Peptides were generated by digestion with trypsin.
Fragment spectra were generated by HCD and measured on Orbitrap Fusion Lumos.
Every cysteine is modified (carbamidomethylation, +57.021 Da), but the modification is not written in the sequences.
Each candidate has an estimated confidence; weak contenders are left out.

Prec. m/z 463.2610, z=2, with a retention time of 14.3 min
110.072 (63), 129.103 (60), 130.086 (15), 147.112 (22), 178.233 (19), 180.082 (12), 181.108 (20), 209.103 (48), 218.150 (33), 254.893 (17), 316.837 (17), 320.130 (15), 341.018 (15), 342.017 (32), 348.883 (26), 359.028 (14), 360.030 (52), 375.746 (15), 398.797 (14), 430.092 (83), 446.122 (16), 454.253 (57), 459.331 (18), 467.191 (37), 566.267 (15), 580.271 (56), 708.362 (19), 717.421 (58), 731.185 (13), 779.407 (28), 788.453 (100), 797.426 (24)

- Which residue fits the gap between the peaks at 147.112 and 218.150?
  The residue mass of alanine (A) is 71.037, which matches the gap of 71.038.

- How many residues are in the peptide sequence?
  8 residues in total.

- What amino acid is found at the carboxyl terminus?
  Lysine, written K.

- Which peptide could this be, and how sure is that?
  HAEELKAK - 99%

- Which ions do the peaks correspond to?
  147.112 [y1] | 218.150 [y2] | 459.331 [y4] | 717.421 [y6] | 788.453 [y7] | 209.103 [b2] | 467.191 [b4] | 580.271 [b5] | 708.362 [b6] | 779.407 [b7] | 129.103 [y1-H2O] | 130.086 [y1-NH3] | 320.130 [b3-H2O] | 181.108 [a2] | 454.253 [precursor-H2O²⁺] | 110.072 [imm(H)]

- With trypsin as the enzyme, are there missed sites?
  1, namely after K6.